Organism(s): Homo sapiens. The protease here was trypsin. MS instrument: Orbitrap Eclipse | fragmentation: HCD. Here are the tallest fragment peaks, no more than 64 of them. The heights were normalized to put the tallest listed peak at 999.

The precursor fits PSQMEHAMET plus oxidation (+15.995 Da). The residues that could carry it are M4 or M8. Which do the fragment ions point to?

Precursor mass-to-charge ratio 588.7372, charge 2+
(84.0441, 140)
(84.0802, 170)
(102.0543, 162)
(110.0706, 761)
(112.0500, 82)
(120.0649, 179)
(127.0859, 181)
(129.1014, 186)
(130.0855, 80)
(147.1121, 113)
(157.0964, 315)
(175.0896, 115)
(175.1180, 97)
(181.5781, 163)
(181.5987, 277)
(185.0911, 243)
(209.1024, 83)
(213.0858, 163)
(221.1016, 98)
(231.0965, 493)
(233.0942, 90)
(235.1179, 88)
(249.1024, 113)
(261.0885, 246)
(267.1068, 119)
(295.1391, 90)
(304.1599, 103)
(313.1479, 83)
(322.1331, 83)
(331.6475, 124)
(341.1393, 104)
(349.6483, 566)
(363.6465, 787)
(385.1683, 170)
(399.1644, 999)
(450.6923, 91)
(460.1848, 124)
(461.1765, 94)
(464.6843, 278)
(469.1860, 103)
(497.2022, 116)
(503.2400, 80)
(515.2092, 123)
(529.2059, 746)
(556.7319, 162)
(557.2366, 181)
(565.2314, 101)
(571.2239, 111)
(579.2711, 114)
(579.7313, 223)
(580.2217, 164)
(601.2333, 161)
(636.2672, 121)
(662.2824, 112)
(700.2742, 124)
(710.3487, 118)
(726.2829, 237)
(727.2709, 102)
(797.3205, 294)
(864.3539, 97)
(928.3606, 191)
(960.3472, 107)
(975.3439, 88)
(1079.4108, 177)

Looking at b6++ at 363.6465, b7++ at 399.1644 and b7 at 797.3205, the match is with M4, not with M8. Site = M4; peptide = PSQM[Oxidation]EHAMET.

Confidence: very strong
Ions assigned: y1 = 120.0649; y9 = 1079.4108; b2 = 185.0911; b3 = 313.1479; b4 = 460.1848; b6 = 726.2829; b6++ = 363.6465; b7 = 797.3205; b7++ = 399.1644; b8 = 928.3606; b8++ = 464.6843; b9++ = 529.2059; y1-H2O = 102.0543; y2-H2O = 231.0965; y8-NH3 = 975.3439; b3-H2O = 295.1391; b6-CH4SO = 662.2824; a2 = 157.0964; precursor-CH4SO++ = 556.7319; precursor-H2O++ = 579.7313; precursor-NH3++ = 580.2217; HA internal = 209.1024; ME-CO internal = 233.0942; ME internal = 261.0885; EH internal = 267.1068; EHAM internal = 469.1860; imm. E-H2O = 84.0441; imm. H = 110.0706; precursor-CH4SO++ isotope = 557.2366